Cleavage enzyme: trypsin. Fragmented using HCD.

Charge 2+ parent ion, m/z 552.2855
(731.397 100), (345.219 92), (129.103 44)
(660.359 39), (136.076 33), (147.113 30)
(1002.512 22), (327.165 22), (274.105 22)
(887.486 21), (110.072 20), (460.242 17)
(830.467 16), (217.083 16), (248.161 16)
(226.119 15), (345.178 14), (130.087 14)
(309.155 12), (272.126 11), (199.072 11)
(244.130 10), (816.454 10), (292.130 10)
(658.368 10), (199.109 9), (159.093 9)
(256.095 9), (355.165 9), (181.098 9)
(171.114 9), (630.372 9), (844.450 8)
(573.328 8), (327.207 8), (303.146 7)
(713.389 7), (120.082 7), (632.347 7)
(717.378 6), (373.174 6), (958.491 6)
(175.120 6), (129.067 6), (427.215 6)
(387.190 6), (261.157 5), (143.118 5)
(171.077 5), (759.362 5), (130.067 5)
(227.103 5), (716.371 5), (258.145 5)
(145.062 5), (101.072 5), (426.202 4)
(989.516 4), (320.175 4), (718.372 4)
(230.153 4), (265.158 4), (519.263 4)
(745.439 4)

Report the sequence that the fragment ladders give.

The neutral mass calculated from the precursor m/z 552.2855 and charge 2+ is 1102.556 Da.

Stepping through the y ions from the C-terminus, beginning from water plus a proton (19.018):
y1 147.113: +128.095 = K
y2 248.161: +101.048 = T
y3 345.219: +97.058 = P
y4 460.242: +115.023 = D
y5 573.328: +113.086 = L/I
y6 660.359: +87.031 = S
y7 731.397: +71.038 = A
y8 830.467: +99.070 = V
y9 887.486: +57.019 = G
y10 1002.512: +115.026 = maybe D
From the final y ion to the full peptide (MH+): 101.05 = T

From a start of one proton (1.007), the b ions read from the N-terminal end:
b2 217.083: +216.076 = a mass that would fit C + L/I, or D + T, or E + S
b3 274.105: +57.022 = G
b4 373.174: +99.069 = V
b? 759.362: +386.188 = a gap that this step does not resolve
Last b -> MH+ - H2O (whole peptide): 326.19 = a gap that this step does not resolve

The steps fix T{115.026}GVASLDPTK, where a mass stands for residues that they leave open. L is written for L/I.

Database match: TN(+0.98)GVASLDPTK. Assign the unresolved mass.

Gap 115.026 -> N(+0.98) (115.027)
Whole peptide: calculated 1102.551 Da, measured 1102.556.

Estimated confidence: 0.99
Peak assignments:
731.397 → y7
345.219 → y3
129.103 → y1-H2O
660.359 → y6
147.113 → y1
1002.512 → y10
274.105 → b3
887.486 → y9
460.242 → y4
830.467 → y8
217.083 → b2
248.161 → y2
345.178 → a4
130.087 → y1-NH3
272.126 → int. N(+0.98)GV
199.072 → b2-H2O
199.109 → int. PT
256.095 → b3-H2O
355.165 → b4-H2O
181.098 → int. PT-H2O
171.114 → int. VA
573.328 → y5
327.207 → y3-H2O
713.389 → y7-H2O
373.174 → b4
387.190 → int. ASLD
143.118 → int. VA-CO
759.362 → b8
258.145 → int. VAS
426.202 → b5-H2O
230.153 → y2-H2O